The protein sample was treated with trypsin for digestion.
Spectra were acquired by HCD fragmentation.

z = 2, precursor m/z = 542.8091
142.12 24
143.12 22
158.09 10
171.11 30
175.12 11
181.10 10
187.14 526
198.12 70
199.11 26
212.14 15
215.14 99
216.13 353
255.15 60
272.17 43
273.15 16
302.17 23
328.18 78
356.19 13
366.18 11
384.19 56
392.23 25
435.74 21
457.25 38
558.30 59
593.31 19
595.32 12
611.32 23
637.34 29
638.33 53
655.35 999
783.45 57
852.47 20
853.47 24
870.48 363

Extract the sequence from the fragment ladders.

The precursor is at m/z 542.8091, its charge is 2+, and its neutral mass is 1083.604 Da.

y ladder (C-terminus first), start = water + proton (19.018):
y1 175.12: +156.10 = R
y2 272.17: +97.05 = P
y4 457.25: +185.08 = tentatively A + N, or G + Q, order unknown
y5 558.30: +101.05 = T
y6 655.35: +97.05 = P
y7 783.45: +128.10 = K
y8 870.48: +87.03 = S
Subtract the last y ion from the whole peptide (MH+): 214.13 = tentatively L/I + T, order unknown

Starting from a proton (1.007), the b series reads from the N-terminus:
b2 215.14: +214.13 = tentatively L/I + T, order unknown
b3 302.17: +87.03 = S

That gives <214.13>SKPT<185.08>PR; these steps do not settle the rest.

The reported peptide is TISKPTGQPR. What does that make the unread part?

- TI: calculated 214.132, observed 214.13
- GQ: calculated 185.080, observed 185.08
Its calculated mass is 1083.604 Da, and the precursor gives 1083.604.

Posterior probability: 0.99
Labelled peaks: 158.09: y1-NH3, 171.11: internal PT-CO, 175.12: y1, 181.10: internal PT-H2O, 187.14: a2, 198.12: internal SK-H2O, 199.11: internal PT, 215.14: b2, 216.13: internal SK, 255.15: y2-NH3, 272.17: y2, 302.17: b3, 328.18: y6++, 384.19: internal PTGQ, 392.23: y7++, 435.74: y8++, 457.25: y4, 558.30: y5, 637.34: y6-H2O, 638.33: y6-NH3, 655.35: y6, 783.45: y7, 852.47: y8-H2O, 870.48: y8